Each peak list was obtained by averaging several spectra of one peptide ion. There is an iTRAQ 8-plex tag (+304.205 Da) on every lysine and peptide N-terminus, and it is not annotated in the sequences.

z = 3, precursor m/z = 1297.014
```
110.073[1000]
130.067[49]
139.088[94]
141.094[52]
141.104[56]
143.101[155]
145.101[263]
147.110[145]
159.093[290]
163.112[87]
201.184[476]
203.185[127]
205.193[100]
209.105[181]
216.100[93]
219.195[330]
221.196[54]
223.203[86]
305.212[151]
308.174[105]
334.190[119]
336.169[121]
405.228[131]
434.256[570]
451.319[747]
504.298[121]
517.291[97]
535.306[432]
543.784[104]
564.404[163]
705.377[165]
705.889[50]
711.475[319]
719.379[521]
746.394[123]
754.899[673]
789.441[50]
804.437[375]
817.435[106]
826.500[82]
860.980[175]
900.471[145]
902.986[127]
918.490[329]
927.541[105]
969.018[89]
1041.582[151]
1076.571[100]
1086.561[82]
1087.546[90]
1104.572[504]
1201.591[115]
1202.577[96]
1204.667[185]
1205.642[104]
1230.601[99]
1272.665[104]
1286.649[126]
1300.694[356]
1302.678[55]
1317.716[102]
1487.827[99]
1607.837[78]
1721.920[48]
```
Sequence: ETPNATWPVHAVITNSTYDGLLYNTDFIK
Chance of being right: 0.99
Modifications: only the fixed ones | Monoisotopic mass: 3888.0195 Da | Matched intensity: 76% | Protein: Inducible lysine decarboxylase (cadA, P0A9H3)
Identified fragments:
* 110.073 = immonium H
* 159.093 = immonium W
* 209.105 = HA internal
* 216.100 = TN internal
* 305.212 = tag ion
* 308.174 = VHA internal
* 334.190 = PVH internal
* 405.228 = y4-17^2
* 434.256 = b1
* 451.319 = y1
* 504.298 = PVHAV internal
* 517.291 = b2-18
* 535.306 = b2
* 564.404 = y2
* 711.475 = y3
* 719.379 = b10^2
* 746.394 = b4
* 754.899 = b11^2
* 789.441 = a5
* 804.437 = b12^2
* 817.435 = b5
* 826.500 = y4
* 860.980 = b13^2
* 900.471 = b6-18
* 902.986 = b14-17^2
* 918.490 = b6
* 927.541 = y5
* 969.018 = y14-17^2
* 1041.582 = y6
* 1076.571 = y16-17^2
* 1086.561 = b7-18
* 1087.546 = b7-17
* 1104.572 = b7
* 1201.591 = b8
* 1202.577 = b8 iso1
* 1204.667 = y7
* 1286.649 = b21^2
* 1300.694 = b9
* 1317.716 = y8
* 1487.827 = y10
* 1607.837 = b12

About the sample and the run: Biological source: Escherichia coli. Precursor fragmentation: HCD.